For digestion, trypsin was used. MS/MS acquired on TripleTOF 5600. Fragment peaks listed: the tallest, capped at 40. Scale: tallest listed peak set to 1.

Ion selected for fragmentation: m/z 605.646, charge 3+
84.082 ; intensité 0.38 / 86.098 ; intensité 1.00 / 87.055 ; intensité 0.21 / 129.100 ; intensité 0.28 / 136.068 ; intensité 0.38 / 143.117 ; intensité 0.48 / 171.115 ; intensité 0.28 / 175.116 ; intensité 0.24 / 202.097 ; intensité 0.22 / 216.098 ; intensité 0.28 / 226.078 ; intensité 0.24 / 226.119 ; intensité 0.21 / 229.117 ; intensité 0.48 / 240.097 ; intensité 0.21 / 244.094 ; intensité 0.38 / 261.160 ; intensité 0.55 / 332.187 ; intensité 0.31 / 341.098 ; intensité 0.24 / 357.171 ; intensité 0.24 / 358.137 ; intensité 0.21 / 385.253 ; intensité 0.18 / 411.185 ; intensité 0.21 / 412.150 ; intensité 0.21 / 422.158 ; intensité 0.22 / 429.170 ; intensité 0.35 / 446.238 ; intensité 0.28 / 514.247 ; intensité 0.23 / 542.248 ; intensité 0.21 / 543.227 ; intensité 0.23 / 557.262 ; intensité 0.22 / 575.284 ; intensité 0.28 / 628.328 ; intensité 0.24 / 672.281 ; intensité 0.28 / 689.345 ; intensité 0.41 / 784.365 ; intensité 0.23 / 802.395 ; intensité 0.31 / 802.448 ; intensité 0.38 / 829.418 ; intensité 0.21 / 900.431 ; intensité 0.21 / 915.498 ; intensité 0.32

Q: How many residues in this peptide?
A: 17 residues long.

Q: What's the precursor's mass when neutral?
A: The value is 1813.916 Da, the product of (m/z − 1.00728) and 3.

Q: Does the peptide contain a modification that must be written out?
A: Modifications to report: none.

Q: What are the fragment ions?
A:
- y2, 261.160
- y3, 332.187
- y4, 446.238
- y5, 575.284
- y7, 802.395
- y8, 915.498
- b2, 171.115
- b6, 628.328
- b8, 829.418
- b9, 900.431
- y5-H2O, 557.262
- a2, 143.117
- int. NEN, 358.137
- immonium K-NH3, 84.082
- immonium L/I, 86.098
- immonium N, 87.055

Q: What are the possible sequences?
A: GLVEQTNSALLNENANK
Match probability: 0.99

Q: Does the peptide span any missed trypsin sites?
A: No.

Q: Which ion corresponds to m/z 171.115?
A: That peak, m/z 171.115, is b2: the first 2 residues (GL), charge 1+.

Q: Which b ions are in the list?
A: b2, b6, b8 and b9.